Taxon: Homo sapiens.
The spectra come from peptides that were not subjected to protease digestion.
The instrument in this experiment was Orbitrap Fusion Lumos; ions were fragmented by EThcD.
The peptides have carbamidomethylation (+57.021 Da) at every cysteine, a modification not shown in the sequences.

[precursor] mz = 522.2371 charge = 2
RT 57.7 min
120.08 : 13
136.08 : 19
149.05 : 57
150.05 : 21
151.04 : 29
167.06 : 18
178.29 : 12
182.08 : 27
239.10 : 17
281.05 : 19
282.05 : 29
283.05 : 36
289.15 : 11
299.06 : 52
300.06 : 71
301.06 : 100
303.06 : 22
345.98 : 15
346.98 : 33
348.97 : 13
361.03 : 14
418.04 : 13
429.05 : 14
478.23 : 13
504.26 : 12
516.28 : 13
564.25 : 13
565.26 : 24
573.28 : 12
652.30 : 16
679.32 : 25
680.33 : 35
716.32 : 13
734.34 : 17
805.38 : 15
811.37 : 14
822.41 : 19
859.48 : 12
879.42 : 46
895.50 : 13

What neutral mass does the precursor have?
Subtract 1.00728 from the m/z and multiply the result by 2: 1042.460 Da.

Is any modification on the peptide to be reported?
No.

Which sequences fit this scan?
{"ESFPSSVAGY": "firm, 99%"}

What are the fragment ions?
c9+ = 879.42 | y7+ = 680.33 | y1+ = 182.08 | c5+ = 565.26 | imm Y = 136.08 | c8+ = 822.41 | y2+ = 239.10 | b7+ = 734.34 | c6+ = 652.30 | b8+ = 805.38 | z8+ = 811.37 | b7-H2O+ = 716.32 | c5-H+ = 564.25 | imm F = 120.08 | c4+ = 478.23

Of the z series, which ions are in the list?
z8.

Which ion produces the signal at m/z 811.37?
m/z 811.37 corresponds to z8+, i.e. the last 8 residues (FPSSVAGY), charge 1+.